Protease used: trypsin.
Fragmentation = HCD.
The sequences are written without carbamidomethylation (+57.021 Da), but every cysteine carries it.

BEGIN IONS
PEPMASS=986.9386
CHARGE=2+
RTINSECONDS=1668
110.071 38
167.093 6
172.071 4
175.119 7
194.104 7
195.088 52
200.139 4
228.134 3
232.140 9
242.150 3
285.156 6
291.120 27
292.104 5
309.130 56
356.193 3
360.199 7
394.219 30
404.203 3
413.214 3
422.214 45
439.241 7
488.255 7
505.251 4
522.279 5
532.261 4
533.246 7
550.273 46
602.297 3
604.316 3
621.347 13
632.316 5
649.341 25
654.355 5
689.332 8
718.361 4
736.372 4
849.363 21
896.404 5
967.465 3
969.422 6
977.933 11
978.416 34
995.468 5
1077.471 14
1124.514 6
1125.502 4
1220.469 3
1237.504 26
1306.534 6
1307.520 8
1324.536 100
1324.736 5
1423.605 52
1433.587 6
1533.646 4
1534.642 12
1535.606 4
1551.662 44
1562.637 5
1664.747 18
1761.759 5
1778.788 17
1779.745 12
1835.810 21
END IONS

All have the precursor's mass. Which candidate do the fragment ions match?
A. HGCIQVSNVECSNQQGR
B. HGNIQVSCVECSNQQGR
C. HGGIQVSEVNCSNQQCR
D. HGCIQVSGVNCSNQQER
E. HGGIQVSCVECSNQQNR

HGNIQVSCVECSNQQGR, labeled B. Matched b and y ions by option: 15 for A, 24 for B, 4 for C, 4 for D and 4 for E.

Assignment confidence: 99%
Peaks accounted for:
  110.07 imm. H
  167.09 a2
  172.07 internal GN
  175.12 y1
  195.09 b2
  200.14 internal NI-CO
  228.13 internal NI
  232.14 y2
  242.15 internal IQ
  285.16 internal GNI
  291.12 b3-H2O
  292.10 b3-NH3
  309.13 b3
  356.19 internal NIQ
  360.20 y3
  394.22 a4
  404.20 b4-H2O
  413.21 internal GNIQ
  422.21 b4
  488.26 y4
  522.28 a5
  532.26 b5-H2O
  533.25 b5-NH3
  550.27 b5
  602.30 y5
  621.35 a6
  632.32 b6-NH3
  649.34 b6
  689.33 y6
  718.36 b7-H2O
  736.37 b7
  849.36 y7
  896.40 b8
  977.93 precursor-H2O²⁺
  995.47 b9
  1077.47 y9
  1124.51 b10
  1220.47 y10-NH3
  1237.50 y10
  1306.53 y11-H2O
  1307.52 y11-NH3
  1324.54 y11
  1423.61 y12
  1533.65 y13-H2O
  1534.64 y13-NH3
  1551.66 y13
  1664.75 y14
  1761.76 y15-NH3
  1778.79 y15
  1835.81 y16